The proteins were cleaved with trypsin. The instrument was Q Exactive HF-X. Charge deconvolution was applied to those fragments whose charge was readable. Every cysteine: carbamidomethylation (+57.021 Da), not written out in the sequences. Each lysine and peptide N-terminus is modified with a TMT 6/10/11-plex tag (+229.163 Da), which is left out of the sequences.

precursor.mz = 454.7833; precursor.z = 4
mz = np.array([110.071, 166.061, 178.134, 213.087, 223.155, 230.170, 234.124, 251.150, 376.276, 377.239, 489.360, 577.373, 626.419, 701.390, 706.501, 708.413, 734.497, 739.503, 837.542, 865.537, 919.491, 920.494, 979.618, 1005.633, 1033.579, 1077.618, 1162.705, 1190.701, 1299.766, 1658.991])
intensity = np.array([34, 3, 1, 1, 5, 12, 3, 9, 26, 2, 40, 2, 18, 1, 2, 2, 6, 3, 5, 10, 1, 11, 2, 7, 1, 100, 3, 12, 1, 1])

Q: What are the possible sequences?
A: FKMPDLHLK 0.99

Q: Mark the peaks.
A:
- 110.071: H immonium
- 213.087: internal PD
- 223.155: internal LH-CO
- 230.170: tag ion
- 251.150: internal LH
- 376.276: y1
- 377.239: b1
- 489.360: y2
- 626.419: y3
- 701.390: internal KMPD
- 706.501: a2
- 734.497: b2
- 739.503: y4
- 837.542: a3
- 865.537: b3
- 1077.618: b5
- 1162.705: a6
- 1190.701: b6